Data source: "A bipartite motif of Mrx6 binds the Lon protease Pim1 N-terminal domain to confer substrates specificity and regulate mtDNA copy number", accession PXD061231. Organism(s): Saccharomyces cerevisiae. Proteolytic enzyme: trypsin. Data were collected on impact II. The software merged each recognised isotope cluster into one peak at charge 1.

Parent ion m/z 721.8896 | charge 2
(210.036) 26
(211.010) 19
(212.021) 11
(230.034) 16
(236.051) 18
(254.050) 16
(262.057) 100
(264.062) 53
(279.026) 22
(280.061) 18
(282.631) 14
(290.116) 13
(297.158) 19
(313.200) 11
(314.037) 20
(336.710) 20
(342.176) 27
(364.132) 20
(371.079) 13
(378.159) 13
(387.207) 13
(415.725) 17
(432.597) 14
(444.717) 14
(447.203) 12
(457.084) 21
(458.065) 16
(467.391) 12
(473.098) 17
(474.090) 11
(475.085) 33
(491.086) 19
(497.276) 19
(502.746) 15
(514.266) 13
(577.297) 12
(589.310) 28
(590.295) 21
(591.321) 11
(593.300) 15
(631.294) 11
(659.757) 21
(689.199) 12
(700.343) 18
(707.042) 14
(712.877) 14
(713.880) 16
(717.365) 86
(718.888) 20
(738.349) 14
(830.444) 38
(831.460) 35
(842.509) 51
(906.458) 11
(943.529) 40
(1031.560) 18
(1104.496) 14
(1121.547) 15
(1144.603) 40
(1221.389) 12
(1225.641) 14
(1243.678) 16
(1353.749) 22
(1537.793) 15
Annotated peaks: 342.176 internal-QVN | 415.725 y7 2+ | 589.310 y5 | 700.343 y6-NH3 | 712.877 p-H2O 2+ | 717.365 y6 | 830.444 y7 | 943.529 y8 | 1144.603 y10 | 1225.641 y11-H2O | 1243.678 y11
Call: AQVNSLIQQNTAR (prob. 99%)
Modified residues: none | Formula: C59H103N21O21 | Calculated monoisotopic mass: 1441.7637 Da | Precursor mass error: +0.6 ppm | Bond coverage: 6 of 12 | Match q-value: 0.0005 | Protein match: Mitochondrial escape protein 2 (YME2, P32843) | Residues: 153-165 | Species: Saccharomyces cerevisiae | Order taken from the database: A1-Q2, N4-S5, Q9-R13